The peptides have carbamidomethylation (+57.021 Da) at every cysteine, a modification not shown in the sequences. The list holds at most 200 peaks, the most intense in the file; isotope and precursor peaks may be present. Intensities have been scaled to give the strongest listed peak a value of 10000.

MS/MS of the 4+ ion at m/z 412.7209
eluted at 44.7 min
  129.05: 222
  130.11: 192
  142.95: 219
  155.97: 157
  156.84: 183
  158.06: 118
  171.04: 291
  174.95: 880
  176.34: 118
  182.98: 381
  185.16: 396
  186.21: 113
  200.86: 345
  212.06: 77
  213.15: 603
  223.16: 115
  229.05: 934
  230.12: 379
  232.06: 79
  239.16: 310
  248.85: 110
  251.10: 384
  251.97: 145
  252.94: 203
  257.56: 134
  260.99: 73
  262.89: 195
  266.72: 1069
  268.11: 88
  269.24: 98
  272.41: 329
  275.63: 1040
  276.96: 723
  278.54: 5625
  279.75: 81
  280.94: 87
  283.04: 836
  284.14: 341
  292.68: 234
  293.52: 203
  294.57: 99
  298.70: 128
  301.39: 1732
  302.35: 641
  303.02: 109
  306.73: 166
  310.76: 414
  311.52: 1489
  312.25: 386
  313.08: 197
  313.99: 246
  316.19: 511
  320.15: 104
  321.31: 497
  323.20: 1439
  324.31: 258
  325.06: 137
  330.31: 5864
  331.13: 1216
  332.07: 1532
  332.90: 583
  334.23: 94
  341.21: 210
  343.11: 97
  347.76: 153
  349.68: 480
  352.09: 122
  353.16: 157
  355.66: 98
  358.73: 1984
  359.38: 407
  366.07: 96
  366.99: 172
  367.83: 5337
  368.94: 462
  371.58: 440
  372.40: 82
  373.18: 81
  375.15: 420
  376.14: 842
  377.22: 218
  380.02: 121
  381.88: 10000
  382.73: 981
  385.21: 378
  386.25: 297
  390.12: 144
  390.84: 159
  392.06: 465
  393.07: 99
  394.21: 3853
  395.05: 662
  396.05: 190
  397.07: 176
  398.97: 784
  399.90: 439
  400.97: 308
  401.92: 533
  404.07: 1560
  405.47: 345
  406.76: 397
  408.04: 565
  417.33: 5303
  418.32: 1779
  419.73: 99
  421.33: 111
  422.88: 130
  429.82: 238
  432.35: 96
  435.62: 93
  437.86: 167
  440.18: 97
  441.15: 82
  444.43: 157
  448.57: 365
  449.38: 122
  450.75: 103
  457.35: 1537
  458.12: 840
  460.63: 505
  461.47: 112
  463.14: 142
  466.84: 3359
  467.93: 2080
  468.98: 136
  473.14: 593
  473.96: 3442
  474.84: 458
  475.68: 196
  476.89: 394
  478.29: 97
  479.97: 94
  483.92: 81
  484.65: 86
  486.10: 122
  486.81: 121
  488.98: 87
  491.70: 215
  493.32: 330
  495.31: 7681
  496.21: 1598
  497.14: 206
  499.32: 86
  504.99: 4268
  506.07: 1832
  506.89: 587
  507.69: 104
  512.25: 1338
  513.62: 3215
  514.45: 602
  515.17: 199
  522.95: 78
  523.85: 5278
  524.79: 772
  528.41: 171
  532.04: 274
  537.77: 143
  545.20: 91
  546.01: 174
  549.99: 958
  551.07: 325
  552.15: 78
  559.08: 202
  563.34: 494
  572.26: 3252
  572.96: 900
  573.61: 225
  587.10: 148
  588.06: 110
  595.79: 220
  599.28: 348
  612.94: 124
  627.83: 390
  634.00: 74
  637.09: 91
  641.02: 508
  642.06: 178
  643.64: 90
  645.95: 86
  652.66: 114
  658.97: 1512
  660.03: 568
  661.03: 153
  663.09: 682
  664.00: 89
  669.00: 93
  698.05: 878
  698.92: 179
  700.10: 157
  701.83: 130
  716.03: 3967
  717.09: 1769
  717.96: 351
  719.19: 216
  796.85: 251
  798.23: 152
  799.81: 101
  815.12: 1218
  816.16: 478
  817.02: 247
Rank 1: LDFEPGGVVALHTHR (almost certain, 99%)
Chemical formula: C74H114N22O21
Theoretical neutral mass: 1646.8529 Da
Measured neutral mass: 1646.854 Da
Stretches of unproven order: F3-E4, V9-A10, H12-H14
Peak annotations: 174.95 y1, 229.05 b2, 275.63 y4^2, 278.54 y7^3, 311.52 y8^3, 332.07 y5^2, 358.73 b7^2, 381.88 y11^3, 417.33 y7^2, 466.84 y8^2, 473.96 y13^3, 495.31 y9^2, 504.99 b4, 506.07 b4 13C, 512.25 y14^3, 523.85 y10^2, 549.99 y4, 551.07 y4 13C, 572.26 y11^2, 658.97 b6, 660.03 b6 13C, 663.09 y5, 664.00 y5 13C, 698.05 b7-H2O, 698.92 b7-H2O 13C, 716.03 b7, 717.09 b7 13C, 815.12 b8, 816.16 b8 13C

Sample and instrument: The sample was digested using trypsin. Fragmentation | CID. Fragment tolerance: 0.5 m/z.